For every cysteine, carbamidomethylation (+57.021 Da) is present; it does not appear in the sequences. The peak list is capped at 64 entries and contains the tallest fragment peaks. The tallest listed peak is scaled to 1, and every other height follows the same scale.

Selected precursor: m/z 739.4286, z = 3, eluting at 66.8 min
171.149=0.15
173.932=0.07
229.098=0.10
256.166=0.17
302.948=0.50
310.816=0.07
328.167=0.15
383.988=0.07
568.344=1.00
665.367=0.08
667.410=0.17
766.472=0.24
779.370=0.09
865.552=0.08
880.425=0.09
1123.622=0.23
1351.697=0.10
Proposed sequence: AAILETAPKEVPMVVVPPVGAK
Conf.: probable
Calculated monoisotopic mass: 2215.2650 Da; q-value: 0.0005; Protein: Ribosome-binding protein 1 (RRBP1, Q9P2E9); Order taken from the database: A1-I3, L4-V11, P12-M13, P17-K22
Labelled peaks: 568.344 y6 | 766.472 y8 | 1123.622 b11 | 667.410 y7 | 256.166 b3 | 328.167 internal VPM | 229.098 internal PM | 865.552 y9

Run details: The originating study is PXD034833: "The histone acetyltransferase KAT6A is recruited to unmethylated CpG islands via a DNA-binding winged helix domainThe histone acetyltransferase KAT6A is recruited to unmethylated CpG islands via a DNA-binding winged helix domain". This one is from Homo sapiens. Affinity purification–mass spectrometry to identify interaction partners of the histone acetyltransferase KAT6A. FLAG-HA-tagged wild-type KAT6A, a winged helix WH1 KQ-AA DNA-binding mutant and a FLAG-HA-GFP control were stably expressed in HEK293 cells and immunoprecipitated, in biological triplicates. Recorded for this sample: strain: HEK293; material: cells; extract: FLAG immunoprecipitation. Proteolysis was carried out with trypsin. The mass spectrometer used was Q Exactive HF, with HCD as the fragmentation method.